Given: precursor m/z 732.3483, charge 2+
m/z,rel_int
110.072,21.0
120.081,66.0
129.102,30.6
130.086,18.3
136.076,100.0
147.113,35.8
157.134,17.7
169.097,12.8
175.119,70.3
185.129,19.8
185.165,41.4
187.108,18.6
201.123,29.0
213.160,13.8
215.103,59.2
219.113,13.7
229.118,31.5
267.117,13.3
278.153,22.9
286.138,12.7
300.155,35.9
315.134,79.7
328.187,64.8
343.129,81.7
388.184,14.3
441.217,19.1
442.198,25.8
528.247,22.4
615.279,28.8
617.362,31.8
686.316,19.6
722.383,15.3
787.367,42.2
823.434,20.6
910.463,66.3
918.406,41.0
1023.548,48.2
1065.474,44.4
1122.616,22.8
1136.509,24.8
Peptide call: VDLAFMTASSYMK
Reliability: confident, 99%
PTMs: none
Chemical formula: C65H102N14O20S2
Mass error: -1.1 ppm
Labelled peaks: 120.081 (imm(F)), 129.102 (y1-H2O), 130.086 (y1-NH3), 136.076 (imm(Y)), 147.113 (y1), 157.134 (internal-LA-CO), 185.129 (internal-LA), 187.108 (a2), 201.123 (internal-DL-CO), 215.103 (b2), 219.113 (internal-AF), 229.118 (internal-DL), 278.153 (y2), 300.155 (internal-DLA), 328.187 (b3), 441.217 (y3), 528.247 (y4), 615.279 (y5), 686.316 (y6), 787.367 (y7), 918.406 (y8), 1065.474 (y9), 1136.509 (y10)

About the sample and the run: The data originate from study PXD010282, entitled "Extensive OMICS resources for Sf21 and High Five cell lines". Species listed for the study: Spodoptera frugiperda and Trichoplusia ni. Experimental condition: strain: Sf21; material: cells; extract: tryptic peptides, high pH reversed-phase prefractionated; method: MaxQuant Andromeda peak list, HCD FTMS. enzyme=trypsin. The software merged each recognised isotope cluster into one peak at charge 1.